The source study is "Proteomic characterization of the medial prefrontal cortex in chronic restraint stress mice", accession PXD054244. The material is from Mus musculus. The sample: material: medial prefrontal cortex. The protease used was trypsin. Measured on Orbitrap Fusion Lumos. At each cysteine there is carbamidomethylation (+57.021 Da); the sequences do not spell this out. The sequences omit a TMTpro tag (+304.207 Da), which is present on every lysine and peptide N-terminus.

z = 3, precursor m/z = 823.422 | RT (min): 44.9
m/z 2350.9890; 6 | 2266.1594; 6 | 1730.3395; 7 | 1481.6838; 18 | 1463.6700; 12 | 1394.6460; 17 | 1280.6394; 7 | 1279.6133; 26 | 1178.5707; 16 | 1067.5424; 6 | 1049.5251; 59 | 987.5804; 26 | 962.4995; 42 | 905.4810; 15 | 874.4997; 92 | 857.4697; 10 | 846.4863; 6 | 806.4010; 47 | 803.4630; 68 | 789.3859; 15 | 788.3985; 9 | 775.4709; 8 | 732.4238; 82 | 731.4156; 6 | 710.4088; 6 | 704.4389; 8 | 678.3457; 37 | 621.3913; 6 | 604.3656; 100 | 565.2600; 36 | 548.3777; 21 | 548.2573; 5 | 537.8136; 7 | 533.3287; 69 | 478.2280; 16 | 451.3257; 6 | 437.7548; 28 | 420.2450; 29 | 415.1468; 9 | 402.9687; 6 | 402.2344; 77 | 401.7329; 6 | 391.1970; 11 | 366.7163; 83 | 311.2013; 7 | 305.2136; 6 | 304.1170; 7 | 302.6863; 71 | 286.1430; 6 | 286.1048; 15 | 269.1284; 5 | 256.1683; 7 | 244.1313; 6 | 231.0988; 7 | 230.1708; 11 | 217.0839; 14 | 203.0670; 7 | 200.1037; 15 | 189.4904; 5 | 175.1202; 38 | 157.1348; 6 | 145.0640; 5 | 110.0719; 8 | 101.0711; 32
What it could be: {"DLAQAALSDTESGVQLSSSER": "very high"}
Molecular formula: C95[13C]7H171N27[15N]2O41
Calculated monoisotopic mass: 2467.2363 Da
Explained intensity: 70%
Backbone bonds with an ion: 19 of 20
Protein's organism: Mus musculus
Labelled peaks:
101.0711 → imm Q
175.1202 → y1
200.1037 → int(AQ)
203.0670 → int(SD)
217.0839 → int(DT)
231.0988 → int(TE)
244.1313 → int(SGV)
256.1683 → int(AAL)
286.1048 → int(SDT-H2O)
304.1170 → int(SDT)
305.2136 → cleaved tag
391.1970 → y3
420.2450 → b1
478.2280 → y4
533.3287 → b2
565.2600 → y5
604.3656 → b3
678.3457 → y6
732.4238 → b4
775.4709 → a5
788.3985 → y7-H2O
789.3859 → y7-NH3
803.4630 → b5
806.4010 → y7
857.4697 → b6-NH3
874.4997 → b6
905.4810 → y8
962.4995 → y9
987.5804 → b7
1049.5251 → y10
1178.5707 → y11
1279.6133 → y12
1394.6460 → y13
1463.6700 → y14-H2O
1481.6838 → y14